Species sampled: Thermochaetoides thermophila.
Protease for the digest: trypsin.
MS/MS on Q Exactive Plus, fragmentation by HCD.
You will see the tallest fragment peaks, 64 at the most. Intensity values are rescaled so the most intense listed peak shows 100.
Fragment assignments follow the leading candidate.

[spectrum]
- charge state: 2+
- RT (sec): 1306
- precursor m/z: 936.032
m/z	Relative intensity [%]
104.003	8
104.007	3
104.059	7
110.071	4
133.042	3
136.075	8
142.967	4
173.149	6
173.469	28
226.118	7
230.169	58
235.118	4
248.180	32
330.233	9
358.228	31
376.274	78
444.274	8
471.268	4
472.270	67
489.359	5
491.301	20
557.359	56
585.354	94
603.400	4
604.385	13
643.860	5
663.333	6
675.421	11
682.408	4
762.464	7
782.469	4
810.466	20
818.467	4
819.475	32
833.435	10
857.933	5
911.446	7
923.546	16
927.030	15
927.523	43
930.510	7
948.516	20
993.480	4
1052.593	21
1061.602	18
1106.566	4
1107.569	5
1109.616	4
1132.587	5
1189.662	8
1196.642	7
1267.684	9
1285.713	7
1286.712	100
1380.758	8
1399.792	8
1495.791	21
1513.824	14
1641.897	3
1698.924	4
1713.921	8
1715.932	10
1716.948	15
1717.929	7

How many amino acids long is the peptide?
The peptide is 13 residues long.

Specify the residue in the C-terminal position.
Lysine (K).

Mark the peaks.
y1 +K[+229.1629] at 376.274; y2 +D at 491.301; y3 +I at 604.385; y4 +A at 675.421; y6 +GS at 819.475; y7 +E at 948.516; y8 +L at 1061.602; y9 +Q at 1189.662; y10 +P at 1286.712; y10^2 at 643.860; y11 +L at 1399.792; y12 +N at 1513.824; b1 +[+229.1629]-Q at 358.228; b2 +N at 472.270; b3 +L at 585.354; b4 +P at 682.408; b5 +Q at 810.466; b6 +L at 923.546; b7 +E at 1052.593; b8 +G at 1109.616; b9 +S at 1196.642; b10 +A at 1267.684; b11 +I at 1380.758; b12 +D at 1495.791; y7-18 at 930.510; a1 at 330.233; a2 at 444.274; a3 at 557.359; a5 at 782.469; p-18^2 at 927.030; p-17^2 at 927.523; internal-PQ at 226.118; cleaved tag at 230.169

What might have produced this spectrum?
1. [+229.1629]-QNLPQLEGSAIDK[+229.1629] (very strong, 99%)